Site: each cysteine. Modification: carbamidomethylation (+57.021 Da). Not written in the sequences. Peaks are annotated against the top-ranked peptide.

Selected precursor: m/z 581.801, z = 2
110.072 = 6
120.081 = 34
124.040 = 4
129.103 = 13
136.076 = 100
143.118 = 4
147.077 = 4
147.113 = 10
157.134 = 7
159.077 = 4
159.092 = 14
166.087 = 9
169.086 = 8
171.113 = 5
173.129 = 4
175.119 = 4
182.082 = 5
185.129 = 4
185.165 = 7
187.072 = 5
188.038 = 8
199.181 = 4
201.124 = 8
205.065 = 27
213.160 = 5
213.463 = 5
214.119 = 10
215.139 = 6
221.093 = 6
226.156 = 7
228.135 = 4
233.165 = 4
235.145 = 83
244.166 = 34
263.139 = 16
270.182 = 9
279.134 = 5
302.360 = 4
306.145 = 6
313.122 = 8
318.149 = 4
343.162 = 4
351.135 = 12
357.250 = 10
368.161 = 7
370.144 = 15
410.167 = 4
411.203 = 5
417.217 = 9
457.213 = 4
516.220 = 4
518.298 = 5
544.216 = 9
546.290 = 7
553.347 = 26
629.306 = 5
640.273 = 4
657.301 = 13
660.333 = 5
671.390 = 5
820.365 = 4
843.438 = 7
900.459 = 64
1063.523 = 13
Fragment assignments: y1 (147.113) | y2 (244.166) | y3 (357.250) | y5 (671.390) | y7 (843.438) | y8 (900.459) | y9 (1063.523) | b2 (263.139) | y1-18 (129.103) | y2-18 (226.156) | a2 (235.145) | internal YG (221.093) | Imm-Y (136.076) | Imm-W (159.092)
Top hit: VYGGDQWLPK (very strong)
Modified residues: none; Formula: C55H79N13O15; Calculated monoisotopic mass: 1161.5819 Da; Share of listed intensity explained: 51%; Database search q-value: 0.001

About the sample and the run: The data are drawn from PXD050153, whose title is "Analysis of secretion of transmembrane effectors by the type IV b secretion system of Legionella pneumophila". Sample origin: Legionella pneumophila. Protease used: trypsin. Spectra were recorded on Q Exactive using HCD fragmentation.